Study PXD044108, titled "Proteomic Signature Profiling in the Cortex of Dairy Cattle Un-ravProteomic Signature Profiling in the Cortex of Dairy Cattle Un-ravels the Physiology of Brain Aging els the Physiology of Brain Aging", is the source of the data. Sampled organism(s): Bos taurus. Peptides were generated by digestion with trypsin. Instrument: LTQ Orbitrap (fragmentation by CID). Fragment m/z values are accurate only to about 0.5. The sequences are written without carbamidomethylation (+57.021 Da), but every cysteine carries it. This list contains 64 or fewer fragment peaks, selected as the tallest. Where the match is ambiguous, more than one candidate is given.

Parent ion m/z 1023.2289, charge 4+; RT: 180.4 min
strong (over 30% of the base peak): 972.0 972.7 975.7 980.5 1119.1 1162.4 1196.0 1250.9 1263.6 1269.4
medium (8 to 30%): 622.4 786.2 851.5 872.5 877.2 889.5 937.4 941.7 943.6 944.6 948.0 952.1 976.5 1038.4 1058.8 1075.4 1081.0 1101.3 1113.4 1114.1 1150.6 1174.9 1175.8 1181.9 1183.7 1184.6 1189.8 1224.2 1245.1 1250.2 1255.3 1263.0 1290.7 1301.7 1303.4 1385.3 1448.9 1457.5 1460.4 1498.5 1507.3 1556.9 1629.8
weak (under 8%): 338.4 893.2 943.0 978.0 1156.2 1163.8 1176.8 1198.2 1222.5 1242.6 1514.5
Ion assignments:
mz,ion
338.4,b6++
851.5,b15++
889.5,b8+
1075.4,y9+
1113.4,y19++
1245.1,b22-H2O++
1250.9,y21++
Top candidate: DDNNESDVVENLDEIYHTGTFVQIHEMQDLGDKLR selected as M+1 (speculative, 15%); DDNNESDVVEN[+0.9840]LDEIYHTGTFVQIHEMQDLGDKLR (speculative, 10%); DDN[+0.9840]NESDVVENLDEIYHTGTFVQIHEMQDLGDKLR (speculative, 10%); DDNN[+0.9840]ESDVVENLDEIYHTGTFVQIHEMQDLGDKLR (speculative, 10%)